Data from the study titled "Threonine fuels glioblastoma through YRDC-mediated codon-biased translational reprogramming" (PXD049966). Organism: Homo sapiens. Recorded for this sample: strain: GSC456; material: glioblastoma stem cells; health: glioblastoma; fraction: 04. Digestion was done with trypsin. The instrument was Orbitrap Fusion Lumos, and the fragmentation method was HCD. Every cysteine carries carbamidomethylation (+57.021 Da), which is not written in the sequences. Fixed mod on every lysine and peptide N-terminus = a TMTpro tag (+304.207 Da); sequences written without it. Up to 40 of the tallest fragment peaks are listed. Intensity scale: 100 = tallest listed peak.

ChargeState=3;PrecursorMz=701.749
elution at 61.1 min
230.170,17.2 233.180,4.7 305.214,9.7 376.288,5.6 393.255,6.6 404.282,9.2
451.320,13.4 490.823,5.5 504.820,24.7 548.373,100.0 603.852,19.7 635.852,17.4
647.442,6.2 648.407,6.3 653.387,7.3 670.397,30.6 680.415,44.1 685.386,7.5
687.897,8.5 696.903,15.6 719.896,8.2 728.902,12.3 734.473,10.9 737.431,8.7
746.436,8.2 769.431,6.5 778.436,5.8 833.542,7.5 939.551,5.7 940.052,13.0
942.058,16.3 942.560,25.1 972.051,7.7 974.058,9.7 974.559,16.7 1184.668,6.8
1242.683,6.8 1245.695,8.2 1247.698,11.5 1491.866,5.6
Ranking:
1) VKGDM[Oxidation]DVSVPK (99%)
Modified residues: oxidation on M5 | Chemical formula: C74[13C]21H162N16[15N]6O27S | Matched intensity: 53% | Bonds covered: 7 of 10 | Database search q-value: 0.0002 | Protein: Neuroblast differentiation-associated protein AHNAK (AHNAK, Q09666) | Taxon: Homo sapiens | Observed mass: 2102.225 Da | Order taken from the database: K2-D4, M5-D6
Peak identities:
230.170,17.2[none] 233.180,4.7[none] 305.214,9.7[tag ion] 376.288,5.6[a1] 393.255,6.6[none] 404.282,9.2[b1]
451.320,13.4[y1] 490.823,5.5[none] 504.820,24.7[b4^2] 548.373,100.0[y2] 603.852,19.7[none] 635.852,17.4[b6^2]
647.442,6.2[y3] 648.407,6.3[none] 653.387,7.3[none] 670.397,30.6[none] 680.415,44.1[parent-CH4SO^3] 685.386,7.5[b7^2]
687.897,8.5[none] 696.903,15.6[none] 719.896,8.2[b8-H2O^2] 728.902,12.3[b8^2] 734.473,10.9[y4] 737.431,8.7[none]
746.436,8.2[none] 769.431,6.5[b9-H2O^2] 778.436,5.8[b9^2] 833.542,7.5[y5] 939.551,5.7[none] 940.052,13.0[none]
942.058,16.3[none] 942.560,25.1[none] 972.051,7.7[none] 974.058,9.7[none] 974.559,16.7[none] 1184.668,6.8[none]
1242.683,6.8[none] 1245.695,8.2[none] 1247.698,11.5[none] 1491.866,5.6[b9-CH4SO]